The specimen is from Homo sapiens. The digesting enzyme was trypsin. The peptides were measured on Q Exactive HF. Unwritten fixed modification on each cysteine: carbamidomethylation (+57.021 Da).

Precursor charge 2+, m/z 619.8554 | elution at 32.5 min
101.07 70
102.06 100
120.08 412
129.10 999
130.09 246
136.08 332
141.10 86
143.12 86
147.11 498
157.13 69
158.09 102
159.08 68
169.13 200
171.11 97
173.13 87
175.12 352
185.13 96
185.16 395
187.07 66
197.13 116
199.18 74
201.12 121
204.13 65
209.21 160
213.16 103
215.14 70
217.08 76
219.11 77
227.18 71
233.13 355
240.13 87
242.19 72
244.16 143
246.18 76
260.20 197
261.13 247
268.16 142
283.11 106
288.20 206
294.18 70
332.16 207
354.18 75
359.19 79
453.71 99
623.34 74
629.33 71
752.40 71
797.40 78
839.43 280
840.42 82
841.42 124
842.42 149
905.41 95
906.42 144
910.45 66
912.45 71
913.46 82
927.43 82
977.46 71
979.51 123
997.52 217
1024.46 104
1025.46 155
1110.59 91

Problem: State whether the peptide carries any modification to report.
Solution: None.

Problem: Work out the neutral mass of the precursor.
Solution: First m/z − 1.00728, then × 2: 1237.696 Da.

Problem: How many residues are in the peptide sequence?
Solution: Residue count: 11.

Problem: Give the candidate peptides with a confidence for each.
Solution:
- KLSITGTYDLK (firm)

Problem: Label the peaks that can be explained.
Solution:
* 129.10 = y1-18
* 130.09 = y1-17
* 136.08 = imm. Y
* 147.11 = y1
* 242.19 = b2
* 260.20 = y2
* 797.40 = y7
* 979.51 = b9
* 997.52 = y9
* 1110.59 = y10

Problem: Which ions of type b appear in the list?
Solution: b2 and b9.

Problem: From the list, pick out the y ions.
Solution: y1, y2, y7, y9 and y10.